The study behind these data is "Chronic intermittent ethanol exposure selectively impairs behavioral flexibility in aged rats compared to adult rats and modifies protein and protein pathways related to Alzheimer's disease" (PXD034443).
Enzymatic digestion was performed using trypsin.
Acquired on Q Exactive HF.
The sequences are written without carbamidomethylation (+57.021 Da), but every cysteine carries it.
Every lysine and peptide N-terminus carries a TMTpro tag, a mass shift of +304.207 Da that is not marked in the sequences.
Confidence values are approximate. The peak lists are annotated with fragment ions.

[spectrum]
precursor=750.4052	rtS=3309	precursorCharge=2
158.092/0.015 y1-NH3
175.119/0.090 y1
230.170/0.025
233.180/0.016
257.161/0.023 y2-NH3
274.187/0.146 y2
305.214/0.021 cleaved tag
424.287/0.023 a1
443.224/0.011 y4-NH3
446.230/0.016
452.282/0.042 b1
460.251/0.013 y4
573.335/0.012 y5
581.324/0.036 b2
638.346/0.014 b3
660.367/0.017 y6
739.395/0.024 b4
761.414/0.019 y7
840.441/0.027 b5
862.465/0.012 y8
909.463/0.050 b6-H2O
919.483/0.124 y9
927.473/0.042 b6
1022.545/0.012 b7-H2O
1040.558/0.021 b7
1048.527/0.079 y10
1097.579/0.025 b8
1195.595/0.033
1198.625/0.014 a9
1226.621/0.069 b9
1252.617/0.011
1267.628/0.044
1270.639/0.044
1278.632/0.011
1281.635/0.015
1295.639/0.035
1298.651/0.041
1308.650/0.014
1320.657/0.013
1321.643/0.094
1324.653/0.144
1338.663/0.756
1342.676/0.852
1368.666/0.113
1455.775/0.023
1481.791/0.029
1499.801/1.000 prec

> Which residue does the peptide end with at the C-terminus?
R, arginine.

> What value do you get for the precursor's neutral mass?
Applying (m/z − 1.00728) × 2 yields 1498.796 Da.

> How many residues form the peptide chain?
Its length is 11 residues.

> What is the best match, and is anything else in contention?
FEGTTSLGEVR, high, 99%

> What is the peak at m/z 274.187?
The ion y2 gives the peak at m/z 274.187; it corresponds to the last 2 residues (VR), charge 1+.

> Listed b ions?
b1, b2, b3, b4, b5, b6, b7, b8 and b9.

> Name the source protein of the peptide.
Similar to Vacuolar protein sorting 26 homolog (VPS26 protein homolog), isoform CRA_a (Vps26b, M0R4K2), residues 314 to 324.